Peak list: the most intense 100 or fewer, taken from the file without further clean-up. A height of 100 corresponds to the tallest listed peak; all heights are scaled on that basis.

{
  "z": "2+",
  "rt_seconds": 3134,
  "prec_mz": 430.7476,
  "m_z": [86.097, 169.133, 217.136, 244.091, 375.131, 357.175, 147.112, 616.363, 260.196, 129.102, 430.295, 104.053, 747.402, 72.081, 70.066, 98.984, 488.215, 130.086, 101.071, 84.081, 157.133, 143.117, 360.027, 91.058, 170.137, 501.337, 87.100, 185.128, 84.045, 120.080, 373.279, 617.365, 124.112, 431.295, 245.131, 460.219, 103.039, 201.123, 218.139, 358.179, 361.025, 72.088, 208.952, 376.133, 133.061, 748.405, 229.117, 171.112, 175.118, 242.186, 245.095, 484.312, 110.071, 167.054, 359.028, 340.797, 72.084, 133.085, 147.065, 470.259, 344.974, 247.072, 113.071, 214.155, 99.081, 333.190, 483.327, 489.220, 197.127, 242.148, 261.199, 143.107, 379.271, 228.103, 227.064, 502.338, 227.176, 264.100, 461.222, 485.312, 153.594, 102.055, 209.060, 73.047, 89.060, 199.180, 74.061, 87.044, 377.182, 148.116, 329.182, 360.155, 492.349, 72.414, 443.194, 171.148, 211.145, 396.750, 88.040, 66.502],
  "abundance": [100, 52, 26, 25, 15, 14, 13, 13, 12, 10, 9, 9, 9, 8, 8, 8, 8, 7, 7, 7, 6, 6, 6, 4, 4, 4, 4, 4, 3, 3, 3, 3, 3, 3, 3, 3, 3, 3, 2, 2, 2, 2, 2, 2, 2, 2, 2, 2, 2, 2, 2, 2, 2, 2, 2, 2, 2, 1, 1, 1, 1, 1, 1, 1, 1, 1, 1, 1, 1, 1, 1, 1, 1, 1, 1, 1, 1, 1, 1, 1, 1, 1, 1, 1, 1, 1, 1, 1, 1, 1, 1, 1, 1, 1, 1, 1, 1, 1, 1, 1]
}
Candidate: LMDQIIK (99%)
Elemental formula: C38H69N9O11S
Theoretical neutral mass: 859.4837 Da
Mass error: -3.6 ppm
Cleavages seen: 6 of 6
Source protein: Uncharacterized protein (NITMOv2_4476, A0A0K2GIT2)
Residues: 139-145
Protein's organism: Nitrospira moscoviensis
Measured neutral mass: 859.481 Da
Specificity: one end was not made by the enzyme
Stretches of unproven order: none
Labelled peaks: {"147.112": "y1 +K", "260.196": "y2 +I", "373.279": "y3 +I", "501.337": "y4 +Q", "616.363": "y5 +D", "747.402": "y6 +M", "245.131": "b2 +LM", "360.155": "b3 +D", "488.215": "b4 +Q", "129.102": "y1-H2O", "130.086": "y1-NH3", "242.186": "y2-H2O", "483.327": "y4-H2O", "484.312": "y4-NH3", "217.136": "a2", "460.219": "a4", "199.180": "II-CO internal", "214.155": "QI-CO internal", "227.176": "II internal", "242.148": "QI internal", "244.091": "DQ internal", "247.072": "MD internal", "357.175": "DQI internal", "375.131": "MDQ internal", "470.259": "DQII internal", "84.045": "imm. Q-NH3", "84.081": "imm. K-NH3", "86.097": "imm. L/I", "88.040": "imm. D", "101.071": "imm. Q", "104.053": "imm. M", "87.100": "imm. L/I 13C", "148.116": "y1 13C", "218.139": "a2 13C", "245.095": "DQ internal 13C", "261.199": "y2 13C", "358.179": "DQI internal 13C", "376.133": "MDQ internal 13C", "461.222": "a4 13C", "485.312": "y4-NH3 13C", "489.220": "b4 13C", "502.338": "y4 13C", "617.365": "y5 13C", "748.405": "y6 13C"}

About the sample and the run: The sample under study is from Nitrospira moscoviensis. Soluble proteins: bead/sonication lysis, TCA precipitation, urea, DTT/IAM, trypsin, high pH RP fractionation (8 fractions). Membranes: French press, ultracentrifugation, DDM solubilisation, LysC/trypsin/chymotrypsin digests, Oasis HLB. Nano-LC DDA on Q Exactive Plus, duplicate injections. The digestion used trypsin.